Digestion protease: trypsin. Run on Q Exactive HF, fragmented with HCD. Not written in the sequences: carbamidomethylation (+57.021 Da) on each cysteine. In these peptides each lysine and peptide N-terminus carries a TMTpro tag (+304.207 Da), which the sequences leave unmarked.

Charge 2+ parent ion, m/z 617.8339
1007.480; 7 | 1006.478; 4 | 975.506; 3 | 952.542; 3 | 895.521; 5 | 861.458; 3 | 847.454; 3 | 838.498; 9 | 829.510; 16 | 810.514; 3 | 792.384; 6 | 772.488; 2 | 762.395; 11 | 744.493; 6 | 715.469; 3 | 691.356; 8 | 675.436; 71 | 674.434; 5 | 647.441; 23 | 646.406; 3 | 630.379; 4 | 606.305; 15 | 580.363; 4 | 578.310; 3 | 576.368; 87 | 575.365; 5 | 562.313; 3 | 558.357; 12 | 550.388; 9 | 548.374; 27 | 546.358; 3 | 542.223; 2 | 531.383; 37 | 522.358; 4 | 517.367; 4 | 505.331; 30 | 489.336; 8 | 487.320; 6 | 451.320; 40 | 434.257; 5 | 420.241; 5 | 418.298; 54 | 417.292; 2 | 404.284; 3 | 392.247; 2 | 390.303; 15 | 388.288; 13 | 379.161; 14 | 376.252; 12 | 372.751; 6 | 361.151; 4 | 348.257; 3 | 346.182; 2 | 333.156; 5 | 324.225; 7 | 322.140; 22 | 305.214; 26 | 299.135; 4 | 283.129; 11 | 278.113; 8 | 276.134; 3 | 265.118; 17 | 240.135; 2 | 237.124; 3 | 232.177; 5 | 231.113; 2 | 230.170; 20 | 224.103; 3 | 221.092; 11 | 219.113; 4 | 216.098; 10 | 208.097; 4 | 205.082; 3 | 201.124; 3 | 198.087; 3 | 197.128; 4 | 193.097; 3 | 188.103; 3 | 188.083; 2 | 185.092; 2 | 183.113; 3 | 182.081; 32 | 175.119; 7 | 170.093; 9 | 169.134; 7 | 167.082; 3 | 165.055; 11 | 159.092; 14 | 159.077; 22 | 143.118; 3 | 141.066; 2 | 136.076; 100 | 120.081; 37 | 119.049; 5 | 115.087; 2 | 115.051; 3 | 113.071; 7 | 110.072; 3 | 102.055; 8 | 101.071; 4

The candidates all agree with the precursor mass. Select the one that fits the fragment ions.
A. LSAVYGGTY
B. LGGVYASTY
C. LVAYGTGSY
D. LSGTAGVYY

Choose A, LSAVYGGTY. Matches (b and y ions) = 9 for A, 4 for B, 3 for C and 3 for D.

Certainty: 99%
Matched peaks: internal-GG (115.051) | Imm-Y (136.076) | internal-SA-H2O (141.066) | internal-SA (159.077) | y(1)+ (182.081) | internal-YG-CO (193.097) | internal-GGT-H2O (198.087) | internal-GGT (216.098) | internal-YG (221.092) | y(2)-H2O+ (265.118) | internal-YGG (278.113) | y(2)+ (283.129) | intact tag (305.214) | y(3)-H2O+ (322.140) | y(4)-H2O+ (379.161) | a(1)+ (390.303) | b(1)+ (418.298) | b(2)-H2O+ (487.320) | b(2)+ (505.331) | y(5)-H2O+ (542.223) | a(3)+ (548.374) | b(3)-H2O+ (558.357) | b(3)+ (576.368) | a(4)+ (647.441) | b(4)+ (675.436) | b(5)+ (838.498) | b(6)+ (895.521) | b(7)+ (952.542)